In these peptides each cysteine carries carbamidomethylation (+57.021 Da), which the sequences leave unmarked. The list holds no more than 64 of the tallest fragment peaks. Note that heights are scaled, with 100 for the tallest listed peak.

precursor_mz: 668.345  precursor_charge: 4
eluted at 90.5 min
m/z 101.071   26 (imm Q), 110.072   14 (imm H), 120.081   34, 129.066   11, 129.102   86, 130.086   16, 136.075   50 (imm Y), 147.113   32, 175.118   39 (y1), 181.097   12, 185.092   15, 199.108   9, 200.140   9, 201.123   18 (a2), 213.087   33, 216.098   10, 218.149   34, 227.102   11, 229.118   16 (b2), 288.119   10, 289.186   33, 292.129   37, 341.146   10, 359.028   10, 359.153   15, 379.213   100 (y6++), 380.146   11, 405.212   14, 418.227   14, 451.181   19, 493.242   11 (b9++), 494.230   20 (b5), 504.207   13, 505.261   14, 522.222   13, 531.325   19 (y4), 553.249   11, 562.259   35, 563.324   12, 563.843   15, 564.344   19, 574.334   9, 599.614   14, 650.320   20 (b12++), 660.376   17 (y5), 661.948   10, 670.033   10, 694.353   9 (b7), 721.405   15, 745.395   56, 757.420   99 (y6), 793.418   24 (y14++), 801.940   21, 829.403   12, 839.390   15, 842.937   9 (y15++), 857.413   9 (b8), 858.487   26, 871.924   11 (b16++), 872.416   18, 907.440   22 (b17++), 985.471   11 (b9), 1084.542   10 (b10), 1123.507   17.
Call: LDAGHTVYQVSQAEKDAVPEEVKR via the M+1 peak
Probability correct: 0.90
Monoisotopic mass: 2668.3457 Da
Matched intensity: 40%
From protein: von Willebrand factor A domain-containing protein 8 (VWA8, A3KMH1)
Organism: Homo sapiens
Measured neutral mass: 2669.351 Da (M+1 peak)
Residues the ladder does not order: L1-D2, A3-H5, T6-V7, S11-Q12, A13-D16, E21-K23

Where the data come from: This one is from Homo sapiens. Conditions of this sample: strain: primary erythroid progenitor (CFU-E) cells; material: whole cell lysate; clinical group: healthy donor; treatment: unstimulated, growth factor deprived; method: label-free LC-MS/MS, Q Exactive. Digestion protease: trypsin. Fragmentation | HCD.